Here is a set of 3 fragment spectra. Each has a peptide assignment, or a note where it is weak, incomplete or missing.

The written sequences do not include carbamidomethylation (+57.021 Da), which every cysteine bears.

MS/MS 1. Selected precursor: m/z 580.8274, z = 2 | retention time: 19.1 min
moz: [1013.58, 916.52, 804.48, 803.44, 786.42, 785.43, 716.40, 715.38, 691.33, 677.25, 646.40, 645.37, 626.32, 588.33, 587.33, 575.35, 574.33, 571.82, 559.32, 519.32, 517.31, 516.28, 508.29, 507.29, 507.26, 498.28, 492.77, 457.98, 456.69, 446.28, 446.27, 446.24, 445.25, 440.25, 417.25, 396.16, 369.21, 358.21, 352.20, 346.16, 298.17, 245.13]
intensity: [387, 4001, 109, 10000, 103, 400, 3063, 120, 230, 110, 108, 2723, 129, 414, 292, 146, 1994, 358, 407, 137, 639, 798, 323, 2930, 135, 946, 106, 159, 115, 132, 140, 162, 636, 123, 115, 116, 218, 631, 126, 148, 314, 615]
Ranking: {"FPISAAGAASLR": "firm"}
Backbone bonds with an ion: 9 of 11
Precursor neutral mass: 1159.640 Da
Assignments:
803.44,y9
916.52,y10
716.40,y8
507.29,y11++
645.37,y7
574.33,y6
498.28,y11-H2O++
516.28,b5
517.31,y5
445.25,b4
358.21,b3
245.13,b2
559.32,a6
785.43,y9-H2O
1013.58,y11
571.82,prec-H2O++
587.33,b6
369.21,int(PISA)
446.28,y4
626.32,b7-H2O
440.25,int(PISAA)
715.38,b8
417.25,a4
786.42,b9

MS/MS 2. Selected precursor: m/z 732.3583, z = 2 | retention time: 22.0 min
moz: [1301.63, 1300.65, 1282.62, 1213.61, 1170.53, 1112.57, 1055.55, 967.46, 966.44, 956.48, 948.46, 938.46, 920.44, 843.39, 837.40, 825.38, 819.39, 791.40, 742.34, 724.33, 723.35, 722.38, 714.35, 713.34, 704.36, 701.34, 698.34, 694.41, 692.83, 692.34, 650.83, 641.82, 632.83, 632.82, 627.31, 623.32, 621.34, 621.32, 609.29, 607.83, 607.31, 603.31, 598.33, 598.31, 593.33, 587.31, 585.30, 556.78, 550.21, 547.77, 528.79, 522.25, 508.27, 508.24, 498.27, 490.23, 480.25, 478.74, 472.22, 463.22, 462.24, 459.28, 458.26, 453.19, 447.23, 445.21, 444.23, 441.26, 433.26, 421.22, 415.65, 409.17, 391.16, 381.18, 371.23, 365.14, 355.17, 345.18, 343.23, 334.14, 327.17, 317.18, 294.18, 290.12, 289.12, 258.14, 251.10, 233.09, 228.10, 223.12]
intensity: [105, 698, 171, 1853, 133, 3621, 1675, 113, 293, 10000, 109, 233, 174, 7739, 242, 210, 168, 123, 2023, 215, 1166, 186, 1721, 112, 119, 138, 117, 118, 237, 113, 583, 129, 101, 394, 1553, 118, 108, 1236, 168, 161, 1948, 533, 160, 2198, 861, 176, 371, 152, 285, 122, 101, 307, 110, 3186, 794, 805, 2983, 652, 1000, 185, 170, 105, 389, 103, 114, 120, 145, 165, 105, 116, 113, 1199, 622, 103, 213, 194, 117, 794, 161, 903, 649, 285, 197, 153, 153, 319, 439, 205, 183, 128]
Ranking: {"YKSEIEEFYQK": "speculative", "KYSEIEEFYQK": "speculative"}
Precursor neutral mass: 1462.702 Da
Assignments, taking the likeliest candidate:
956.48,y7
843.39,y6
508.24,b4
480.25,a4
714.35,y5
621.32,b5
723.35,prec-H2O++
593.33,a5
490.23,b4-H2O
345.18,int(KSE)
1300.65,y10
478.74,y7++
327.17,int(KSE-H2O)
650.83,y10++
603.31,b5-H2O
458.26,int(KSEI)
585.30,y4
258.14,y2-NH3
938.46,y7-H2O
825.38,y6-H2O
1282.62,y10-H2O
641.82,y10-H2O++

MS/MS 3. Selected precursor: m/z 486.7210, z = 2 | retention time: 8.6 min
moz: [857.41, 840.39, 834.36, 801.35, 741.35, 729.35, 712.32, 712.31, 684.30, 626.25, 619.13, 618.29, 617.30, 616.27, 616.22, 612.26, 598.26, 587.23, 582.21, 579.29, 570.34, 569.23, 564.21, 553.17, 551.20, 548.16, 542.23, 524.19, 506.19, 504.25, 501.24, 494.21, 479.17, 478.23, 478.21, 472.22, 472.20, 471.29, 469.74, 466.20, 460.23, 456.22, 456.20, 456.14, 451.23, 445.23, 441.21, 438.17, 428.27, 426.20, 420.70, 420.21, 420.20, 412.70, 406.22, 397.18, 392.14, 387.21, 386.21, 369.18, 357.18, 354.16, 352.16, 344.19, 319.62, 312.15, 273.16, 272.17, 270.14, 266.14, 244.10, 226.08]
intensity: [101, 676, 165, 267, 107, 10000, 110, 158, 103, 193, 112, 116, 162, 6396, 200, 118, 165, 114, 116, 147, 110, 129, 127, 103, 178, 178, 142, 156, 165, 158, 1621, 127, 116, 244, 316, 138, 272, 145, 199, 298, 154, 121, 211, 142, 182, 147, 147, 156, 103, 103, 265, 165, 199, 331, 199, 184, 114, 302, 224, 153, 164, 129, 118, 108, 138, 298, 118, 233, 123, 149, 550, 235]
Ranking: no confident match
Precursor neutral mass: 971.427 Da

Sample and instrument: Protein cleavage by trypsin. Run on timsTOF Pro.